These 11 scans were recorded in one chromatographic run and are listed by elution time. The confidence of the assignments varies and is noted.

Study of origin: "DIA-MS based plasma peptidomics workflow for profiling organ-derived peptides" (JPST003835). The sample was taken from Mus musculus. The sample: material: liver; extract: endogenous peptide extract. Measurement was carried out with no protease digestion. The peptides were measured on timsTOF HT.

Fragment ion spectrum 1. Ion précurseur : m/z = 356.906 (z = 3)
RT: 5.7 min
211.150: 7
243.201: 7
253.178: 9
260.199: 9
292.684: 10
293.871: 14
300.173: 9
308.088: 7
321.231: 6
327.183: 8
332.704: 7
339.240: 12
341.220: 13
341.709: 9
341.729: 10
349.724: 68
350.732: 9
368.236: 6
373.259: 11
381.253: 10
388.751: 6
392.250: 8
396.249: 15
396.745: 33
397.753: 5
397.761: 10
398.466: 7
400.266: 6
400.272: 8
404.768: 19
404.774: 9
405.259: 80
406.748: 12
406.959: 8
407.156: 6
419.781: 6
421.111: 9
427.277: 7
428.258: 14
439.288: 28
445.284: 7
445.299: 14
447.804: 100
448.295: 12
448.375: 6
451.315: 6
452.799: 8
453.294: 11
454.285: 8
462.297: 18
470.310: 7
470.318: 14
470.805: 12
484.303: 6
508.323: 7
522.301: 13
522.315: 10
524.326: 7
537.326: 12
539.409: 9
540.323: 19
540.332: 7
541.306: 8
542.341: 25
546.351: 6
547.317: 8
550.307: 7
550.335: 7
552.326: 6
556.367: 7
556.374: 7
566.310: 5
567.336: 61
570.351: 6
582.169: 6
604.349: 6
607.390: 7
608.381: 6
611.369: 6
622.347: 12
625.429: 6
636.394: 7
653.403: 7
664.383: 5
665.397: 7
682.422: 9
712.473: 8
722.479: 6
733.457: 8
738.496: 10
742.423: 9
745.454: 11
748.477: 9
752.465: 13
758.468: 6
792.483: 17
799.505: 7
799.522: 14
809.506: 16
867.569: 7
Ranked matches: {"RLSARPKIK": 0.70}
Interpreted peaks:
447.804: y8-H2O²⁺
405.259: b7²⁺
567.336: b5-NH3
396.745: b7-NH3²⁺
792.483: b7-NH3
809.506: b7
396.249: b7-H2O²⁺
428.258: b4
799.522: y7
448.295: y8-NH3²⁺
339.240: int PKI
453.294: b8-NH3²⁺
292.684: b5²⁺
260.199: y2
452.799: b8-H2O²⁺
712.473: y6
332.704: b6-NH3²⁺
400.266: y7²⁺
321.231: y5²⁺
664.383: b6-NH3

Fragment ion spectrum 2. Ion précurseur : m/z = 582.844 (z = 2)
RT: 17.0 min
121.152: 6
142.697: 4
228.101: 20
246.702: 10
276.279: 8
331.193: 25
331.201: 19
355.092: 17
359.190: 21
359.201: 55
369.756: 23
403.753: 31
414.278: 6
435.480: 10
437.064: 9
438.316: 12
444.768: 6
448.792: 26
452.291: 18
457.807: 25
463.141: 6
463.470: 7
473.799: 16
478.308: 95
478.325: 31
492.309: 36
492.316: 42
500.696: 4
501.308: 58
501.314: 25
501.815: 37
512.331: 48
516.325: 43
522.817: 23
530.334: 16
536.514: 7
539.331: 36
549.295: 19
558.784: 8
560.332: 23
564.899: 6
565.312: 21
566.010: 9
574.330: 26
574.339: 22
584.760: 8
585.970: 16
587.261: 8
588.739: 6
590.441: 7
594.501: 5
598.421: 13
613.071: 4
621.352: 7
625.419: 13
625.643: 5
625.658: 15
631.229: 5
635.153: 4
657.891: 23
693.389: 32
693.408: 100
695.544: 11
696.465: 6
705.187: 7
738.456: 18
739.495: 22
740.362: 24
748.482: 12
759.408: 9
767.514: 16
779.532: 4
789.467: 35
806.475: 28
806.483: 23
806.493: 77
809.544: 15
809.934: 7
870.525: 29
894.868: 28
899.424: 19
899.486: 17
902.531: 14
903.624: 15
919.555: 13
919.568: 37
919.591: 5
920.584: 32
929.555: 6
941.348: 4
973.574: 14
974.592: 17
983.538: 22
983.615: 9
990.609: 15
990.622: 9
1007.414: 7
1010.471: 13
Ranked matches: {"SSAILKRNLY": 0.99}
Elemental formula: C52H89N15O15
Theoretical neutral mass: 1163.6663 Da
Bond coverage: 8 of 9
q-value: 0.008
From protein: All-trans-retinol 13,14-reductase (Retsat, Q64FW2)
Interpreted peaks:
693.408: y5
512.331: int LKRN
919.568: y7
492.309: b9²⁺
539.331: y9²⁺
789.467: y6-NH3
403.753: y6²⁺
870.525: b8
574.330: parent-NH3²⁺
806.483: y6
359.190: b4
565.312: y4
228.101: b3-H2O
331.201: a4
738.456: b7-H2O
990.609: y8
902.531: y7-NH3
973.574: y8-NH3
983.615: b9

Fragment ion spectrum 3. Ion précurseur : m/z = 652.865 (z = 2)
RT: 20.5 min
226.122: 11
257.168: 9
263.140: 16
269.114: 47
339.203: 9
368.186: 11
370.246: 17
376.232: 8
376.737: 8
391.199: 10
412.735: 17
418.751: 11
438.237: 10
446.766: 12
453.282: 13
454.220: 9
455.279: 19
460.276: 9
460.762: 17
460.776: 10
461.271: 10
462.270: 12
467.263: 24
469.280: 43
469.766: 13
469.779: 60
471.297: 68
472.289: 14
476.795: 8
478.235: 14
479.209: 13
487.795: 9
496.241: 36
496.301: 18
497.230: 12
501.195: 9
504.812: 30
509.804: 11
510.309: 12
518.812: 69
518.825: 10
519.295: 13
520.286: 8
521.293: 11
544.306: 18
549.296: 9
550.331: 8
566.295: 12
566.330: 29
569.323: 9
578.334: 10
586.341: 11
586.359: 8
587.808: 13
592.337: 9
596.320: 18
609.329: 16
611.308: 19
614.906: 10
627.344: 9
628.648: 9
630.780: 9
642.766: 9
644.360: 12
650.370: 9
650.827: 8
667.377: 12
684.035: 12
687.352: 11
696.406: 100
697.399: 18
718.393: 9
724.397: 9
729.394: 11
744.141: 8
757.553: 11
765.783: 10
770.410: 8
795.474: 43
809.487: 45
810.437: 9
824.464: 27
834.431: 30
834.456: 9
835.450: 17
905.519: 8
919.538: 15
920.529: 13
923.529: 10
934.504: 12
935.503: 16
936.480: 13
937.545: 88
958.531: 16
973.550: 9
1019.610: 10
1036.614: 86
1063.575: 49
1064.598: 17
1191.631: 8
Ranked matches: {"LGAGGLLGGGGLLSY": 0.95}
Elemental formula: C59H97N15O18
Theoretical neutral mass: 1303.7136 Da
Bond coverage: 7 of 14
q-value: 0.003
From protein: BPI fold-containing family B member 3 (Bpifb3, Q80ZU7)
Interpreted peaks:
696.406: b9
1036.614: b13
1063.575: y12
269.114: y2
469.280: b6
609.329: y6
644.360: parent-NH3²⁺
923.529: b12
810.437: b11
1191.631: y14
905.519: b12-H2O
Further peaks fit a co-eluting peptide: IQKTPQIQVYS (2+, m/z 652.86): b3 370.246, y4 496.241, b7 809.487, y7 834.431, b8 937.545

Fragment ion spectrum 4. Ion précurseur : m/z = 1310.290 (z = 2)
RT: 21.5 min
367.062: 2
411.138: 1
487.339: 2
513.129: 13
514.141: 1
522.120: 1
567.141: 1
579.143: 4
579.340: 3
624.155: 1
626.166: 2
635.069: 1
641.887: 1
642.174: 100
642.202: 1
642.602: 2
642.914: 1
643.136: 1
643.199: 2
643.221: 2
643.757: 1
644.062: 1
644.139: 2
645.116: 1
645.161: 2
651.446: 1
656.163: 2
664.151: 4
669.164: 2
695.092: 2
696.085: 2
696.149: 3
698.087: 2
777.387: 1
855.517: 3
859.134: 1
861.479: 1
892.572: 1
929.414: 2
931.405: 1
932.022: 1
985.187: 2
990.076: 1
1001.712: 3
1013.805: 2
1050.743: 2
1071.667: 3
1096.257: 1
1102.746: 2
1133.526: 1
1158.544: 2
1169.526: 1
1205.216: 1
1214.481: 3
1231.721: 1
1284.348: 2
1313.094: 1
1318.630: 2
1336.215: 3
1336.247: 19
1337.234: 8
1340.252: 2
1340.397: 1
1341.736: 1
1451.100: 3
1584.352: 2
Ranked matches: not identified

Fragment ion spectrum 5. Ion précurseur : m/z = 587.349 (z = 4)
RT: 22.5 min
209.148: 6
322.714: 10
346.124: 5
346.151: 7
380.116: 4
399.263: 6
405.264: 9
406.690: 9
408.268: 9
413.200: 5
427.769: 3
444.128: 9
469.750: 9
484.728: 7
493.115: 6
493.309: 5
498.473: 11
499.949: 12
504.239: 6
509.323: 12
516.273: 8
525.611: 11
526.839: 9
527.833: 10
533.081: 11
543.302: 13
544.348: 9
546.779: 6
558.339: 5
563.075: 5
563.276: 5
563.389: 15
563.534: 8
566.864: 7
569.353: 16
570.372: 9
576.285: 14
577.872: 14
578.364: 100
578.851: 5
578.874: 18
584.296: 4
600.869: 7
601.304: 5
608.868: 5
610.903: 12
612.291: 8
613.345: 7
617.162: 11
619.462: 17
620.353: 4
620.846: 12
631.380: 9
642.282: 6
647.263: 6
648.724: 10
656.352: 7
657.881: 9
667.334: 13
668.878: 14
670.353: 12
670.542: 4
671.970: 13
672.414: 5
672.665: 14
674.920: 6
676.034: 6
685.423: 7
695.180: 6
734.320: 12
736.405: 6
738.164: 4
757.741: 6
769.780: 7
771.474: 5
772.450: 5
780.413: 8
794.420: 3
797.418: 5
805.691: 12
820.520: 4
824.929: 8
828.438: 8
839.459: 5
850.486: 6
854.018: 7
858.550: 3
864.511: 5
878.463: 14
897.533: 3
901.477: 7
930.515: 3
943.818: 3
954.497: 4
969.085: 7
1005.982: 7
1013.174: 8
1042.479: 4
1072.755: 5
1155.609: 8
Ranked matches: none found

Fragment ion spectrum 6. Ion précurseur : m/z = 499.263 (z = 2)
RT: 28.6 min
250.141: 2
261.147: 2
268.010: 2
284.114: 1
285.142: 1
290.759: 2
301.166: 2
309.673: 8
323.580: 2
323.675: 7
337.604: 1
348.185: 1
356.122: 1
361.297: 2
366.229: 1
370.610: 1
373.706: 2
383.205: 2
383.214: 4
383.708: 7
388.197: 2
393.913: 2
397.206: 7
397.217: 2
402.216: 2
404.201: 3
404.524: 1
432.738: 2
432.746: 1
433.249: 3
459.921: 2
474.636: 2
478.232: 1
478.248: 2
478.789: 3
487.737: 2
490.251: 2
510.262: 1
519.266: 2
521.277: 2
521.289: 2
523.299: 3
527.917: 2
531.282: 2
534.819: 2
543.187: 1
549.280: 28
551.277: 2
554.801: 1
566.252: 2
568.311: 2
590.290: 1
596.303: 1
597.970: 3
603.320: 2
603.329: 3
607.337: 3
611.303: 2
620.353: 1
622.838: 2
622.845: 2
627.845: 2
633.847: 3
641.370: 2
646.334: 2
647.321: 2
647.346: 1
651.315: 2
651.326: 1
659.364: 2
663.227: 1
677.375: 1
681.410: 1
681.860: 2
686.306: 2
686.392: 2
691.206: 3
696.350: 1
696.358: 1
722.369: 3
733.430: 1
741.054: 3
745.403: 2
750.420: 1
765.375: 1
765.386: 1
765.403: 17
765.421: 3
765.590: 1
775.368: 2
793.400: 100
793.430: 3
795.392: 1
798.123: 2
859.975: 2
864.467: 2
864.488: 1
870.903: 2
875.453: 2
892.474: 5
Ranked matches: {"ASRSFPFVS": 0.85}
Elemental formula: C46H68N12O13
Theoretical neutral mass: 996.5029 Da
Bond coverage: 5 of 8
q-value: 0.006
From protein: Carbamoyl-phosphate synthase [ammonia], mitochondrial (Cps1, Q8C196)
Interpreted peaks:
793.400: b7
549.280: b5
323.675: b6²⁺
397.206: b7²⁺
892.474: b8
478.248: int SRSF
521.289: a5
402.216: b4
490.251: parent-H2O²⁺
388.197: b7-H2O²⁺
875.453: b8-NH3
646.334: b6
596.303: y5

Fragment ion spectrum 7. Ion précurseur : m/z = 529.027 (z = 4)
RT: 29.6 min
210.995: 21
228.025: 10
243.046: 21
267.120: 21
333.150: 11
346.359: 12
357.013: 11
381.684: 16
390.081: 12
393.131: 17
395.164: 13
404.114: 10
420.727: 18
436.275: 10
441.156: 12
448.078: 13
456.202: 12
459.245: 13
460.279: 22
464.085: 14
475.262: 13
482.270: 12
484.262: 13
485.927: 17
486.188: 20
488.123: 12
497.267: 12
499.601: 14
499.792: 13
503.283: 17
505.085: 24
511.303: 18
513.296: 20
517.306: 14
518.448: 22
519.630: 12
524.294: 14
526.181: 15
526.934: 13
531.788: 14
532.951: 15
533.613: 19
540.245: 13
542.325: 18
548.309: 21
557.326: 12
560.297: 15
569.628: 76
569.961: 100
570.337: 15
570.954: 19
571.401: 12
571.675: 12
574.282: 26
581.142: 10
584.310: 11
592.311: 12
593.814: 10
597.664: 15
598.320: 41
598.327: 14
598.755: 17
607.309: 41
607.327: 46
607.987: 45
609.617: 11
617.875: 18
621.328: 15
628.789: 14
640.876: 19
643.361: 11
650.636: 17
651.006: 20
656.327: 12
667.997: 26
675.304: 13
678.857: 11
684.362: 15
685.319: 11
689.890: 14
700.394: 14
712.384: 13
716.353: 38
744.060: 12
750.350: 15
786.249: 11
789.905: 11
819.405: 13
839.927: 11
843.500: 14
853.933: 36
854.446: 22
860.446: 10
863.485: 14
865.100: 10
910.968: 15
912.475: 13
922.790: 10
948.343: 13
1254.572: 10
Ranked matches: unassigned

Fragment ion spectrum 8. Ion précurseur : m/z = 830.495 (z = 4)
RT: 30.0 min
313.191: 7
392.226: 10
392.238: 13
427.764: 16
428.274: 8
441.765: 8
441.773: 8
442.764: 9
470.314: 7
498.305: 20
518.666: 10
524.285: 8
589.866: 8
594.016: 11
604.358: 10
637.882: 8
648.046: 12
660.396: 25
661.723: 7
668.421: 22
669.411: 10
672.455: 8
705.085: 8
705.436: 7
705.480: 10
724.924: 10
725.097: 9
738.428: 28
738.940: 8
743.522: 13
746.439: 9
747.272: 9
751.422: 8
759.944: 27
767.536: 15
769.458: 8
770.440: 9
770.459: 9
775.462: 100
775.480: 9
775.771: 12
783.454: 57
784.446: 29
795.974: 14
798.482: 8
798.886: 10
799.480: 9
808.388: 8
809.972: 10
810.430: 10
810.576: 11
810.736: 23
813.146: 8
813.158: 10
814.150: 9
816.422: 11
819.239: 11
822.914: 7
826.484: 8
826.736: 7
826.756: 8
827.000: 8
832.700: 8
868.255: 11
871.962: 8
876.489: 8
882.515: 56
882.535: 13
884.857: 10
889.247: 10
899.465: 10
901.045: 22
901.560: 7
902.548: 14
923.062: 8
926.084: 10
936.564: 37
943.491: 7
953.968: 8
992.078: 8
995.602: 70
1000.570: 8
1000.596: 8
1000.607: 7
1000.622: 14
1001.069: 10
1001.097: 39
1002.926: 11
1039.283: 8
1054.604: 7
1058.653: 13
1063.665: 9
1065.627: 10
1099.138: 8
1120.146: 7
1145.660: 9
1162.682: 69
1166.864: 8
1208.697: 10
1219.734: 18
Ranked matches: unassigned

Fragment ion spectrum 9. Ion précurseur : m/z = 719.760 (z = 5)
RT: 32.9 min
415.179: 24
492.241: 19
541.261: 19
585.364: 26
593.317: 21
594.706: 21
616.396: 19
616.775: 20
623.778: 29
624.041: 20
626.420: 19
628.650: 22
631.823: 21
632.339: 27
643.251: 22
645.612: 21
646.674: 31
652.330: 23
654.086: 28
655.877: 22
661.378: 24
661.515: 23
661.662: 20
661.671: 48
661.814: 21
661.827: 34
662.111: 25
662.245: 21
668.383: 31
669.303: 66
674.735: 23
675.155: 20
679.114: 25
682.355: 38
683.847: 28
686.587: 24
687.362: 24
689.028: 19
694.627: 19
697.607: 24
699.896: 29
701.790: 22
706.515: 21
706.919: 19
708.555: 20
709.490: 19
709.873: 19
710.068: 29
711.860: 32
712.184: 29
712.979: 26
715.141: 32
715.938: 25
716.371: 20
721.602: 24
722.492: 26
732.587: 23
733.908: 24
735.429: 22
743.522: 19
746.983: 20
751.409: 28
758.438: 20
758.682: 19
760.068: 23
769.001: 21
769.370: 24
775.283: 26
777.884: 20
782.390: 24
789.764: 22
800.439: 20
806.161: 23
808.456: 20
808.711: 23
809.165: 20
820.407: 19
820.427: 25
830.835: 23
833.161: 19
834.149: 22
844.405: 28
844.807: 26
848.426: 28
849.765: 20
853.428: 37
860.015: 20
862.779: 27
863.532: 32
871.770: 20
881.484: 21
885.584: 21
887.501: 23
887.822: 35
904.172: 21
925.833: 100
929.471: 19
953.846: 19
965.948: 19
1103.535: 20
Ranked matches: unknown

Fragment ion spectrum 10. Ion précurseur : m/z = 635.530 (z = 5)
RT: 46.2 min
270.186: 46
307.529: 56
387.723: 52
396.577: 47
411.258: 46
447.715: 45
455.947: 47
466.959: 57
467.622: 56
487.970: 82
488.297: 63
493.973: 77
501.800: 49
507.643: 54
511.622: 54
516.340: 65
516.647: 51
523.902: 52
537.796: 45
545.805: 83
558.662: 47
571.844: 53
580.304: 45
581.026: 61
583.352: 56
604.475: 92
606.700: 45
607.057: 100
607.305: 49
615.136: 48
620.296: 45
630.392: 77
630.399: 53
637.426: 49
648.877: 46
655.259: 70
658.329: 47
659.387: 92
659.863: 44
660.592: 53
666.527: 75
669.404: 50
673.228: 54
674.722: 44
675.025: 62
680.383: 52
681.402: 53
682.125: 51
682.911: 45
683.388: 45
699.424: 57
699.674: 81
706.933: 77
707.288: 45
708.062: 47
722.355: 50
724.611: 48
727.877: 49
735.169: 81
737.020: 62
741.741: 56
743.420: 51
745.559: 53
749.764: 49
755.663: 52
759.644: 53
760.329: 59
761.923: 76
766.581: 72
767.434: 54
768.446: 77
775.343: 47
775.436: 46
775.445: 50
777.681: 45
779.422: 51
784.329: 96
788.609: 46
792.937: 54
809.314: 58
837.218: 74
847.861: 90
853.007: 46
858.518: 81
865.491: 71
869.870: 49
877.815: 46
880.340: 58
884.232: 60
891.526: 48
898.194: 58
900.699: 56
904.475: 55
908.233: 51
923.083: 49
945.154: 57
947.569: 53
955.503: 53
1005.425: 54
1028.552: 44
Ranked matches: unidentified

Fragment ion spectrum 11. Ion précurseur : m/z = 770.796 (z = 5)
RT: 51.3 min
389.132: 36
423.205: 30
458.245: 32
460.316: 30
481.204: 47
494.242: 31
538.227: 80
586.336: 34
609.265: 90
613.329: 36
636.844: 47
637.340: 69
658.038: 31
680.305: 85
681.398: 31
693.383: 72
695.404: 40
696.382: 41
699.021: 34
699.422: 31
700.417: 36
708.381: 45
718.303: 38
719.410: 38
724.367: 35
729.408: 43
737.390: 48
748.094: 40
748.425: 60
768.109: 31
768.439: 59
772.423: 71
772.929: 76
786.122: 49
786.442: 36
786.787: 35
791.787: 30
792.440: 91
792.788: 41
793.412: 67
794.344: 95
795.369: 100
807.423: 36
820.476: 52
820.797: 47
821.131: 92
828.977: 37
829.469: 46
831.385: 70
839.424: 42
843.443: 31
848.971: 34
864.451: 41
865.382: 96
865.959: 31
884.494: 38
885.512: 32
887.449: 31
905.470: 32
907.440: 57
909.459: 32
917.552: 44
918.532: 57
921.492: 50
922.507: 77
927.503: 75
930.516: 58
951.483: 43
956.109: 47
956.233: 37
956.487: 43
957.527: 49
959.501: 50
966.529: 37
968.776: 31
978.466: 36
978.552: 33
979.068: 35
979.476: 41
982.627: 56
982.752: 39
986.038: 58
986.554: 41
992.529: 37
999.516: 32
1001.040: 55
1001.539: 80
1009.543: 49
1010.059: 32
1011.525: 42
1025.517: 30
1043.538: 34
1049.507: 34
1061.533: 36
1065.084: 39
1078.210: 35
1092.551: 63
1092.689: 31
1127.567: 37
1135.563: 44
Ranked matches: no reliable match